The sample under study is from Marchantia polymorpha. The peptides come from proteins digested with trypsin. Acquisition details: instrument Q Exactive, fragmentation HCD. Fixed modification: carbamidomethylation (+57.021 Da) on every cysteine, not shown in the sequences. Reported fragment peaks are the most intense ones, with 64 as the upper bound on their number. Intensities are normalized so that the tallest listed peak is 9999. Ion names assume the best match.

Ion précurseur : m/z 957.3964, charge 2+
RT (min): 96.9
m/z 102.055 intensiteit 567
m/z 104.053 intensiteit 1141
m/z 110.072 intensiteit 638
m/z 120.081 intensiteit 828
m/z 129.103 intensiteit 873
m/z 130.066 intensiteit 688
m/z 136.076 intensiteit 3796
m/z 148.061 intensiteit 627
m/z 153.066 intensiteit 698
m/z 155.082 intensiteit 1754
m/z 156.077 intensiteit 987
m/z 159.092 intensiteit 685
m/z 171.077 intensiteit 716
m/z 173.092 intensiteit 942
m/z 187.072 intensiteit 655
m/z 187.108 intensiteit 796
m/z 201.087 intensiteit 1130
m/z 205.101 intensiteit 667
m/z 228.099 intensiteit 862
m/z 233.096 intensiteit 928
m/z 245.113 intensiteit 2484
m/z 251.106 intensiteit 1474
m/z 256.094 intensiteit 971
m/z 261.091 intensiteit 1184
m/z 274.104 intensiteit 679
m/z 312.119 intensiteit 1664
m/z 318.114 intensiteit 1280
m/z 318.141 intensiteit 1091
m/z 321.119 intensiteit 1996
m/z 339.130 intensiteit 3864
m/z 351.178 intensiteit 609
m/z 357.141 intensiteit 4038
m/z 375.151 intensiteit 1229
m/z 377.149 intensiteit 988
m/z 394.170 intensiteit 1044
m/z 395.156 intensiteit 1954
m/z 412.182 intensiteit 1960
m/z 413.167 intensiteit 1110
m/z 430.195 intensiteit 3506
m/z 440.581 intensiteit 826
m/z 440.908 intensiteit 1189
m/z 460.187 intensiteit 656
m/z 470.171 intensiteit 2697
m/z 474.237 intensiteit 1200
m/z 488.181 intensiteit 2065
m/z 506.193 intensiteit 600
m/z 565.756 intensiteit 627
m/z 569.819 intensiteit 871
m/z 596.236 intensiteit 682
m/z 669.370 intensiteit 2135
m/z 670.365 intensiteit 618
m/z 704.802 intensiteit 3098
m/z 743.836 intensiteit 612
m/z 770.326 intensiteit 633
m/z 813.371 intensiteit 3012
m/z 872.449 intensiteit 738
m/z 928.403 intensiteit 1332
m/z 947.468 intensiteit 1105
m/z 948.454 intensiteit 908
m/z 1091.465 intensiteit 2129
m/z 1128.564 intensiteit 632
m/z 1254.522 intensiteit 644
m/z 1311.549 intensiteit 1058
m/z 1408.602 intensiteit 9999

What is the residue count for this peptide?
Its length is 16 residues.

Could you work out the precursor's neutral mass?
The value is 1912.778 Da, the product of (m/z − 1.00728) and 2.

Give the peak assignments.
y2 +TM	251.106
y6	813.371
y7 +D	928.403
y8 +Y	1091.465
y9 +Y	1254.522
y10 +G	1311.549
y11 +P	1408.602
y11 2+	704.802
y12 2+ +M	770.326
b2 +EG	187.072
b3 +S	274.104
b4 +T	375.151
b5 +M	506.193
y2-H2O	233.096
b3-H2O	256.094
b4-H2O	357.141
b5-H2O	488.181
a1	102.055
internal PG	155.082
internal GSTM	377.149
internal PGYYD	596.236
imm M	104.053
imm Y	136.076
imm W	159.092

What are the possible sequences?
{"EGSTMPGYYDGRYWTM": "99%"}